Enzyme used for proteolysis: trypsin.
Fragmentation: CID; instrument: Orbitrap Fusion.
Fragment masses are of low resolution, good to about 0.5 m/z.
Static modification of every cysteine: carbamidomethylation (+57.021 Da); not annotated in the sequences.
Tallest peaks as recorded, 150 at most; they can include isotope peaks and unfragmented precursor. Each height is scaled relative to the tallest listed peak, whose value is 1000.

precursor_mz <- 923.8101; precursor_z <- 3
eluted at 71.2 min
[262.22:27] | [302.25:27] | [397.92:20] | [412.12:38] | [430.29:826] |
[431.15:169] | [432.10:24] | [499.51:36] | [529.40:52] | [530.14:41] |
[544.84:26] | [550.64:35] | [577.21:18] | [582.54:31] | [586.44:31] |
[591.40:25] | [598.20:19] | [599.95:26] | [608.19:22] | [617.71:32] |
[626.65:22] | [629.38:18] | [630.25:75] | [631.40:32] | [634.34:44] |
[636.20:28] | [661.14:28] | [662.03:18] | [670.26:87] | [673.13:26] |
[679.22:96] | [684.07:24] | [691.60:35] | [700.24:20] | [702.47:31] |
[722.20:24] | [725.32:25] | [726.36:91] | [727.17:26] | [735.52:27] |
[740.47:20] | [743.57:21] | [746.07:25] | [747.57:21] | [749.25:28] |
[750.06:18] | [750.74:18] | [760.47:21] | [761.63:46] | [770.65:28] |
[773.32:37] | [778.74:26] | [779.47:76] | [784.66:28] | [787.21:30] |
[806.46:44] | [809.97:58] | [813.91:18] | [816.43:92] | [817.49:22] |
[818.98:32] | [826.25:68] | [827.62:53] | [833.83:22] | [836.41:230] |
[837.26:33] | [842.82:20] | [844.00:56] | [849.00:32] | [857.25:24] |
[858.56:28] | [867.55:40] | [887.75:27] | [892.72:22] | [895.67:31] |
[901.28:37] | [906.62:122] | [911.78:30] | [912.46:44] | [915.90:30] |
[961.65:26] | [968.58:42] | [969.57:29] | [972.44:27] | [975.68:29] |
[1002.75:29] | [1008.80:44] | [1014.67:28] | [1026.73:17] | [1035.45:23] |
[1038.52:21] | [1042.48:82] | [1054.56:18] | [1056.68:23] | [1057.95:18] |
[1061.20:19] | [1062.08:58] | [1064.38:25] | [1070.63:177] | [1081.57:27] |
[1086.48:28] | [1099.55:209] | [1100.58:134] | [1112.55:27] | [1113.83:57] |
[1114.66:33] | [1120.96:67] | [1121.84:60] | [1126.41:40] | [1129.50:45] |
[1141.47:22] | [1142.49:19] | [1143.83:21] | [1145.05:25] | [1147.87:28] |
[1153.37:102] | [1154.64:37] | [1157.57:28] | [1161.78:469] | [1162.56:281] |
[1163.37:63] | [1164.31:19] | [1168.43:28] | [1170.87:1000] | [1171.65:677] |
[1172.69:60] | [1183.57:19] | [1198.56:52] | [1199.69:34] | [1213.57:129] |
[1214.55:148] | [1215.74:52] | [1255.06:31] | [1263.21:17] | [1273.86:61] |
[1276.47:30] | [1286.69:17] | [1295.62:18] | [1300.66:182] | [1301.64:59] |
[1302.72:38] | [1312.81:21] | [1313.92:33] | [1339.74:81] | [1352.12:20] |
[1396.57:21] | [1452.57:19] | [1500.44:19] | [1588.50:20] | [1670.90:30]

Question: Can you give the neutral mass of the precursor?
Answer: 2768.408 Da, from (m/z − 1.00728) × 3.

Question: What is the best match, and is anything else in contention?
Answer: AQEDKSNAGALIASLSNPWGETVPADK (prob. 99%)

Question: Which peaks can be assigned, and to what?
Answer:
| m/z | ion |
|---|---|
| 262.22 | y2 |
| 430.29 | y4 |
| 431.15 | y4 M+1 |
| 529.40 | y5 |
| 670.26 | b14-H2O++ or b14-NH3++ |
| 679.22 | b14++ |
| 726.36 | b15-H2O++ |
| 773.32 | b7 |
| 816.43 | y8 |
| 817.49 | y8 M+1 |
| 836.41 | b17++ |
| 972.44 | b10 |
| 1070.63 | b21++ |
| 1081.57 | y10-H2O |
| 1099.55 | y10 |
| 1100.58 | y10 M+1 |
| 1161.78 | b23-H2O++ |
| 1170.87 | b23++ |
| 1198.56 | b12 |
| 1199.69 | b12 M+1 |
| 1213.57 | y11 |
| 1300.66 | y12 |
| 1301.64 | y12 M+1 |
| 1339.74 | b14-NH3 |
| 1670.90 | b17 |

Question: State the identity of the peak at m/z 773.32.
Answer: m/z 773.32: b7, the first 7 residues (AQEDKSN), charge 1+.

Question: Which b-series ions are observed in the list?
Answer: b7, b10, b12, b14, b17, b21 and b23.

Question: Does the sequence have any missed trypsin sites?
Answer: 1, namely after K5.